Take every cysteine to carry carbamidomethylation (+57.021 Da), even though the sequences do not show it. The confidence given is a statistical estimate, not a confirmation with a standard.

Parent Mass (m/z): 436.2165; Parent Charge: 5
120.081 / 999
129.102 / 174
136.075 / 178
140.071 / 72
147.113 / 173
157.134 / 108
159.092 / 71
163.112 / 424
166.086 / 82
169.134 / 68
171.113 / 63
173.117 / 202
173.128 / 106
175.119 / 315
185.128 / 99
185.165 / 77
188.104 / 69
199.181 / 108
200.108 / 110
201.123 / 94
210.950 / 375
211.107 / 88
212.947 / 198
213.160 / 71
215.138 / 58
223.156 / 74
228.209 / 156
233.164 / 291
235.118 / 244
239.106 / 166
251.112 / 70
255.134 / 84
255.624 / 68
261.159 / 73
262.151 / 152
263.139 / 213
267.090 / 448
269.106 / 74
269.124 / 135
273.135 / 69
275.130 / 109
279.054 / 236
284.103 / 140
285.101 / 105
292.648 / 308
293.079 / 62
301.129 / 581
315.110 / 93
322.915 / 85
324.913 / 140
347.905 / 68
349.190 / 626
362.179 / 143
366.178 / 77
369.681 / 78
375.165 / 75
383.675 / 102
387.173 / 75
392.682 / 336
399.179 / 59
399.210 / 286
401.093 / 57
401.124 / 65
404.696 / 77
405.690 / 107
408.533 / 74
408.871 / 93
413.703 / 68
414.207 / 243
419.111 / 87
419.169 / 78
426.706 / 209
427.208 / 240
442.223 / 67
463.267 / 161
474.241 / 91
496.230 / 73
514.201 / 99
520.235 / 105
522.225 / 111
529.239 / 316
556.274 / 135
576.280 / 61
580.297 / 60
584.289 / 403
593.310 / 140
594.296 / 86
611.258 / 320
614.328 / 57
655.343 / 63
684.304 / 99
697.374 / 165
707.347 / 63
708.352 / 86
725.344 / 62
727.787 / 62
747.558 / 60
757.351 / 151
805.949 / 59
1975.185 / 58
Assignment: YHIDLDPHFNDILGQHSR (prob. 0.99)
Modified residues: none | Elemental formula: C97H141N29O29 | Calculated mass: 2176.0450 Da | Mass error: +0.5 ppm | Share of listed intensity explained: 37% | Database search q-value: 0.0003 | Neutral mass: 2176.046 Da
Explained peaks: imm(F) 120.081, imm(Y) 136.075, y1 175.119, y3^2 200.108, y4-H2O^2 255.134, y4-NH3^2 255.624, y2 262.151, a2 273.135, y5^2 292.648, b2 301.129, y6^2 349.190, HID internal 366.178, HFN internal 399.179, y3 399.210, y12^3 474.241, b8^2 496.230, HFND internal 514.201, b4 529.239, y5 584.289, PHFND internal 611.258, b11^2 684.304, y6 697.374, b6 757.351

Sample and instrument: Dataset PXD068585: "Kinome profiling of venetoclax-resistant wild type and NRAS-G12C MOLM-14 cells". The sample comes from Homo sapiens. Experimental condition: strain: MOLM-14; material: cells; genotype: NRAS G12C; extract: multiplexed kinase inhibitor bead enrichment. The peptides come from proteins digested with trypsin. The peptide ions were fragmented by HCD; the mass spectrometer was Q Exactive HF.